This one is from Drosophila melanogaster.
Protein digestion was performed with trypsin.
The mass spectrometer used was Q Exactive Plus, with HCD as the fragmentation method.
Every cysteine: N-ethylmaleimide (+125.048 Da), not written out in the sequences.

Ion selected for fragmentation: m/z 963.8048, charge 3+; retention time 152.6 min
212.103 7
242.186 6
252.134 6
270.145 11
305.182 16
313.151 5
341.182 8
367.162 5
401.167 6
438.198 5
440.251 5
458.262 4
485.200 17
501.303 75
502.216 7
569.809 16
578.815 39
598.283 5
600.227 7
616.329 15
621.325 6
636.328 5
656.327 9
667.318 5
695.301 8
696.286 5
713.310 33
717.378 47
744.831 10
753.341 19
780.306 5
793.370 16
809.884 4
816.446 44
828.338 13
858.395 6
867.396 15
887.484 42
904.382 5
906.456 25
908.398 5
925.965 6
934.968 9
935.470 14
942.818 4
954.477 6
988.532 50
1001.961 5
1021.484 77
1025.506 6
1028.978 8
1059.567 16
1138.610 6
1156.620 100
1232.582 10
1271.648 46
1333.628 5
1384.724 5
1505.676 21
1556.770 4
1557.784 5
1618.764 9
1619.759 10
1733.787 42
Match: IKSEYGDIDPNTGDIDPATAVTDPVTGK
Estimated probability: 99%
Other possibilities: none in contention
PTMs: none
Intensity explained: 88%
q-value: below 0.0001
Protein match: Protein 4.1 homolog (cora, Q9V8R9)
Taxon: Drosophila melanogaster
Neutral mass: 2888.393 Da
Fragment ions: internal PN 212.10, b2 242.19, internal PAT-H2O 252.13, internal PAT 270.15, y3 305.18, internal PNT 313.15, internal PATA 341.18, internal GDID 401.17, b4-H2O 440.25, b4 458.26, internal PNTGD 485.20, y5 501.30, y12-H2O^2 569.81, y12^2 578.82, internal PNTGDI 598.28, y6 616.33, b5 621.33, y13^2 636.33, b12^2 667.32, y7 717.38, b14-NH3^2 744.83, b14^2 753.34, b7 793.37, b15^2 809.88, y8 816.45, b16-H2O^2 858.40, b16^2 867.40, y9 887.48, b8 906.46, y19-H2O^2 925.97, y19^2 934.97, y19^2 13C 935.47, y10 988.53, b19^2 1001.96, b9 1021.48, b20-NH3^2 1028.98, y11 1059.57, y12-H2O 1138.61, y12 1156.62, b11 1232.58, y13 1271.65, b12 1333.63, y14 1384.72, b14 1505.68, y16 1556.77, y16 13C 1557.78, b15 1618.76, b15 13C 1619.76, b16 1733.79